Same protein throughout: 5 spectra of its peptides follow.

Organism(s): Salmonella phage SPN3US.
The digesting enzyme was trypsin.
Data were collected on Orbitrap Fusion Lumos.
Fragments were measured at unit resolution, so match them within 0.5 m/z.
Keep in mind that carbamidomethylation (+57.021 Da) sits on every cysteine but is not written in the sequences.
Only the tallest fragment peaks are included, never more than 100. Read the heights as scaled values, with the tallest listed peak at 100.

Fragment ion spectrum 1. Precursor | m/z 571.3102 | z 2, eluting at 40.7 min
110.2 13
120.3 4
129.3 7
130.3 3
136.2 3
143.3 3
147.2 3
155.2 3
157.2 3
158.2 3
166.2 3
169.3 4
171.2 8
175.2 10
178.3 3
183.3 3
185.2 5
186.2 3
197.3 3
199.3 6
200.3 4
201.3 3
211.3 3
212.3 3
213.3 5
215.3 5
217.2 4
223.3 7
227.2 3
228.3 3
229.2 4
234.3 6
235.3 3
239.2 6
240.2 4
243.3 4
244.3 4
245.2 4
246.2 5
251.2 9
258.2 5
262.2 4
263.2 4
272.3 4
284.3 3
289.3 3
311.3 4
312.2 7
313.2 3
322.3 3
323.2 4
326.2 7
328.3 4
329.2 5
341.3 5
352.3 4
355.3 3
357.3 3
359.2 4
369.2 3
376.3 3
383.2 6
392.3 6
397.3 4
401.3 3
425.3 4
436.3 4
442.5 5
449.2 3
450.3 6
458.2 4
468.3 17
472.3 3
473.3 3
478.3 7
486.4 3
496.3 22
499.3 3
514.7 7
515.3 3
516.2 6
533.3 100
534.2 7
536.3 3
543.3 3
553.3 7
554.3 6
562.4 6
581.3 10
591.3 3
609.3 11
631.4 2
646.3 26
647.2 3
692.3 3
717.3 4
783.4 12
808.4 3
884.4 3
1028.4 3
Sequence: LGSTHIPFGGR, very strong
Peak identities:
175.2: y1
289.3: y3
436.3: y4
533.3: y5
646.3: y6
783.4: y7
171.2: b2
258.2: b3
359.2: b4
496.3: b5
609.3: b6
341.3: b4-H2O
478.3: b5-H2O
468.3: a5
581.3: a6
110.2: H immonium
534.2: y5 isotope
647.2: y6 isotope

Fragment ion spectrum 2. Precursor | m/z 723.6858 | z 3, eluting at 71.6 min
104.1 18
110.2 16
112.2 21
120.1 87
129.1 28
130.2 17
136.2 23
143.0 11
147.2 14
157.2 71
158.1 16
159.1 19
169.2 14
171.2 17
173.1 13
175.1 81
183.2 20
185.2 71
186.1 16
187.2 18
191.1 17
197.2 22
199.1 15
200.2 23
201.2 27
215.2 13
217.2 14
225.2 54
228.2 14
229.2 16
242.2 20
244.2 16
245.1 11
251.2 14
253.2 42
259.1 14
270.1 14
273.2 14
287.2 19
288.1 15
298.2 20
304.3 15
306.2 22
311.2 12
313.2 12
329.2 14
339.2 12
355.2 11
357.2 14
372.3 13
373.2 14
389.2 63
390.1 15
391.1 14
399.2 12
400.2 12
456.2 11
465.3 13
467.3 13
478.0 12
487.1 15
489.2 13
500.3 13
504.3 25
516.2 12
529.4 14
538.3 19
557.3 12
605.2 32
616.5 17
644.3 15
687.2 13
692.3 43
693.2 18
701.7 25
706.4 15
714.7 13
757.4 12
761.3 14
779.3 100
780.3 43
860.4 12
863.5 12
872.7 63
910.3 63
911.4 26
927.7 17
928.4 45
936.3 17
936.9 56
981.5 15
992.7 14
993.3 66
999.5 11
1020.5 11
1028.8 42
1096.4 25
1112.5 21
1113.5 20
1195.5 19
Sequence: LALQFRPDNGFMSSTDVDR, very strong
Peak identities:
175.1: y1
389.2: y3
504.3: y4
605.2: y5
692.3: y6
779.3: y7
910.3: y8
529.4: y9++
872.7: y15++
993.3: y17++
1028.8: y18++
185.2: b2
298.2: b3
1112.5: b10
761.3: y7-H2O
157.2: a2
104.1: M immonium
120.1: F immonium
390.1: y3 isotope
693.2: y6 isotope
780.3: y7 isotope
911.4: y8 isotope

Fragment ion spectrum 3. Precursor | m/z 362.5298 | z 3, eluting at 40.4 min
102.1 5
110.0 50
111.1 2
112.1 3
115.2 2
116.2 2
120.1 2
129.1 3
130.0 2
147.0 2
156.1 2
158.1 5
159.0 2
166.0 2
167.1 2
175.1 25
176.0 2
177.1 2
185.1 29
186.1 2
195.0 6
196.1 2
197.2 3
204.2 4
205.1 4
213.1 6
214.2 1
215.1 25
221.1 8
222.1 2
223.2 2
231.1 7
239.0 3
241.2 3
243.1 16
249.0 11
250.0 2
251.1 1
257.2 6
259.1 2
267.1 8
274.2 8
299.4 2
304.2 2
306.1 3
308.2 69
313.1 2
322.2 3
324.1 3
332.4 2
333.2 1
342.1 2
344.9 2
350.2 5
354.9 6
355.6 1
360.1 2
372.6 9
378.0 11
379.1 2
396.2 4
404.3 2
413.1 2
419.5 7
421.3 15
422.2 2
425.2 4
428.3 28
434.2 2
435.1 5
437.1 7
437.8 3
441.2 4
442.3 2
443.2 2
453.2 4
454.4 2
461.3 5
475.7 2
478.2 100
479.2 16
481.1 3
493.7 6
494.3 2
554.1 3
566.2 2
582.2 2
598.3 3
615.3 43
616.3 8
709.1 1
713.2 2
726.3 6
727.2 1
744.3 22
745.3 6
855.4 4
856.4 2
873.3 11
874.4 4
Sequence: VLEEHGFVR, very strong
Peak identities:
175.1: y1
274.2: y2
421.3: y3
478.2: y4
615.3: y5
308.2: y5++
744.3: y6
372.6: y6++
249.0: y6+++
873.3: y7
493.7: y8++
213.1: b2
342.1: b3
428.3: y7-H2O++
185.1: a2
243.1: y6-H2O+++ or y6-NH3+++
110.0: H immonium
120.1: F immonium
422.2: y3 isotope
479.2: y4 isotope
616.3: y5 isotope
745.3: y6 isotope
874.4: y7 isotope

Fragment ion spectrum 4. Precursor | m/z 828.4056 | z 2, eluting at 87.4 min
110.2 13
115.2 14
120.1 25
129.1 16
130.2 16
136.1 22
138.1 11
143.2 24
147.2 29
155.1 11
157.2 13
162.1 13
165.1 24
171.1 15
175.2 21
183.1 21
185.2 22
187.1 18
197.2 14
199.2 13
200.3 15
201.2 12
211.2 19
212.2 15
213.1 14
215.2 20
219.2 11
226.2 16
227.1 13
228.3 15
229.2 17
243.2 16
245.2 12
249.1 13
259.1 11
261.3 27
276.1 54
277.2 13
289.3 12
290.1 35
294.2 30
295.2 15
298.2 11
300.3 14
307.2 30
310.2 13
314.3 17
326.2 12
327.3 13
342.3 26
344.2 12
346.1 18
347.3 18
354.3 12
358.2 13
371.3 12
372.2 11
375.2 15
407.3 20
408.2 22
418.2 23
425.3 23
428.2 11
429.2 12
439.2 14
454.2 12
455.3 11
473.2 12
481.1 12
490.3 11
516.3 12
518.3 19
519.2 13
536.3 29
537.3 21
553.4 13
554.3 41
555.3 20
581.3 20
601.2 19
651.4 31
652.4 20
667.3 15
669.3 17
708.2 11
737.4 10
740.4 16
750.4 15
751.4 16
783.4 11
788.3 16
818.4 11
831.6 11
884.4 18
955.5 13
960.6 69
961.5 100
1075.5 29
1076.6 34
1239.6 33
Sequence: AAM[Oxidation]QYDPLVDEIFK, very strong
Peak identities:
147.2: y1
294.2: y2
407.3: y3
536.3: y4
651.4: y5
750.4: y6
960.6: y8
1075.5: y9
143.2: b2
290.1: b3
418.2: b4
581.3: b5
129.1: y1-H2O
276.1: y2-H2O
115.2: a2
120.1: F immonium
136.1: Y immonium

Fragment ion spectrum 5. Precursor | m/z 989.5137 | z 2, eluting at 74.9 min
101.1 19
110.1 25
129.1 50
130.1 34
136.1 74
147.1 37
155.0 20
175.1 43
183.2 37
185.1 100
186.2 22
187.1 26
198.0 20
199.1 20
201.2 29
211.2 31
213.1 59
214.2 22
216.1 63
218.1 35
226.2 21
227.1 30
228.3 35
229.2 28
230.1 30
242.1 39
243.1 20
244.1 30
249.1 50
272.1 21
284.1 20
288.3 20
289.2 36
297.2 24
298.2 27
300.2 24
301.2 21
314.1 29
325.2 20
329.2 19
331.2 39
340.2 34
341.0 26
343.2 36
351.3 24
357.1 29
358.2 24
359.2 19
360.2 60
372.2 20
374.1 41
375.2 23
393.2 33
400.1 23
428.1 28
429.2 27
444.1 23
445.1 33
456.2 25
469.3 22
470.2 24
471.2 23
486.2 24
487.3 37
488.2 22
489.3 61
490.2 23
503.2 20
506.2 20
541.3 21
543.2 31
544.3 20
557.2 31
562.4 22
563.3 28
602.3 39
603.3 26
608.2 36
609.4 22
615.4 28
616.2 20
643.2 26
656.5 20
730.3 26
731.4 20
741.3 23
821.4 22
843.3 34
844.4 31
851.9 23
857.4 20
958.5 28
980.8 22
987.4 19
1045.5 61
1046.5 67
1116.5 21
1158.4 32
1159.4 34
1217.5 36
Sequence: LVSQDNYLSDLQIEAAAK, very strong
Peak identities:
147.1: y1
218.1: y2
289.2: y3
360.2: y4
489.3: y5
602.3: y6
730.3: y7
958.5: y9
1045.5: y10
1158.4: y11
213.1: b2
300.2: b3
428.1: b4
543.2: b5
129.1: y1-H2O
185.1: a2
400.1: a4
272.1: a3 or y3-NH3
136.1: Y immonium
490.2: y5 isotope

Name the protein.
Putative DNA-directed RNA polymerase beta subunit 1 (SPN3US_0023, G5DEB6).

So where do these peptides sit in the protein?
LVSQDNYLSDLQIEAAAK (14-31), VLEEHGFVR (177-185), LGSTHIPFGGR (326-336), AAMQYDPLVDEIFK (387-400), LALQFRPDNGFMSSTDVDR (476-494).

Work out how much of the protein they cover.
13% of the sequence (71 out of 531 residues).